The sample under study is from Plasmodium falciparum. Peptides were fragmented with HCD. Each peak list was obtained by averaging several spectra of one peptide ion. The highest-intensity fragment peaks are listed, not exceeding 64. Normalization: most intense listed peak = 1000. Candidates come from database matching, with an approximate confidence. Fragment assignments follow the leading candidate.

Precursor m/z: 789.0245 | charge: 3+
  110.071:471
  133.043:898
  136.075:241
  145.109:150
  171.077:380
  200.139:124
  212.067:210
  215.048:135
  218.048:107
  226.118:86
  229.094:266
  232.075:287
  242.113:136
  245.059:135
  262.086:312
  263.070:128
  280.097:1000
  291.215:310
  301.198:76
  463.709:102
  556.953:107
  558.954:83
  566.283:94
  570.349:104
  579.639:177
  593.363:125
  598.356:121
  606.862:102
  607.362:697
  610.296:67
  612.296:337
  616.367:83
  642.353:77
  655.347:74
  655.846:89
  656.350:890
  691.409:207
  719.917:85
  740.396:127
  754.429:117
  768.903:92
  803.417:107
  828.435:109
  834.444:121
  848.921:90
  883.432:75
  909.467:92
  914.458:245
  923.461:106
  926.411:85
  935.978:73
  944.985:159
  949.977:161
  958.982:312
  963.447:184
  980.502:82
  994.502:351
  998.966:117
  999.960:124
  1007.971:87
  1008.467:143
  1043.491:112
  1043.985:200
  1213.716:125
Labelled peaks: y2 +C(+57.02)T 280.097; b6 926.411; b6++ 463.709; b8++ +IK(+144.10) 656.350; b10++ +PA 740.396; b11++ +G 768.903; b12++ +C(+57.02) 848.921; b15++ +C(+57.02)SA 1007.971; b16++ +A 1043.491; y2-H2O 262.086; b4-H3PO4 570.349; b6-H3PO4 828.435; b8-H3PO4 1213.716; b8-H3PO4++ 607.362; b10-H3PO4++ 691.409; b11-H3PO4++ 719.917; b14-H3PO4++ 923.461; b14-H2O++ 963.447; b15-H3PO4++ 958.982; b15-H2O++ 998.966; b16-H3PO4++ 994.502; internal PAG 226.118; internal AC(+57.02) 232.075; imm(C(cam)) 133.043; cleaved tag 145.109; b15++ isotope 1008.467; b16++ isotope 1043.985
Best hit: (+144.10)-RLSS(+79.97)EEIK(+144.10)PAGC(+57.02)C(+57.02)SAAC(+57.02)T
Confidence: 65%
Also possible: (+144.10)-RLS(+79.97)SEEIK(+144.10)PAGC(+57.02)C(+57.02)SAAC(+57.02)T 35%
The peaks do not settle the modification site.